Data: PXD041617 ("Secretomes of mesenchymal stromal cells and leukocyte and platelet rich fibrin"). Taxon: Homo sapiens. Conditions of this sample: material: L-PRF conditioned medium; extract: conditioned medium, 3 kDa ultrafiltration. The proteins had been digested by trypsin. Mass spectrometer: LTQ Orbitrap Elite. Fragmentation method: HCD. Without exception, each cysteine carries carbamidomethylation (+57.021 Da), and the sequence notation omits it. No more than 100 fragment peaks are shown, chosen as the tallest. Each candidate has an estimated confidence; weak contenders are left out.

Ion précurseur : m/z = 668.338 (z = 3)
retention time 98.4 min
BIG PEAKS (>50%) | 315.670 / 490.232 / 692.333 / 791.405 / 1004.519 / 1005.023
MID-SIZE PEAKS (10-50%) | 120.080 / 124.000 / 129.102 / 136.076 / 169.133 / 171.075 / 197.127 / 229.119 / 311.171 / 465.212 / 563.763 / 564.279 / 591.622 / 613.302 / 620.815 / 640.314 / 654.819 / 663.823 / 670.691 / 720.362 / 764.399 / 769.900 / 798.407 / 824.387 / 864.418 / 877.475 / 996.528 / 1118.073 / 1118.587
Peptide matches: {"RRTTDFSDFLSIVGCTK": "almost certain"}
Modifications: only the fixed ones; Chemical formula: C86H139N25O28S; Calculated mass: 2001.9942 Da; Share of listed intensity explained: 46%; Bonds covered: 9 of 16; Measured neutral mass: 2001.992 Da; Stretches of unproven order: R1-D5, F6-S7, C15-K17
Marked peaks: 120.080: immonium F, 129.102: y1-H2O, 315.670: b5 2+, 465.212: y4, 490.232: b8 2+, 563.763: b9 2+, 564.279: y5, 613.302: b5-NH3, 654.819: b11-H2O 2+, 663.823: b11 2+, 720.362: b12 2+, 764.399: y7, 769.900: b13 2+, 798.407: b14 2+, 864.418: b7, 877.475: y8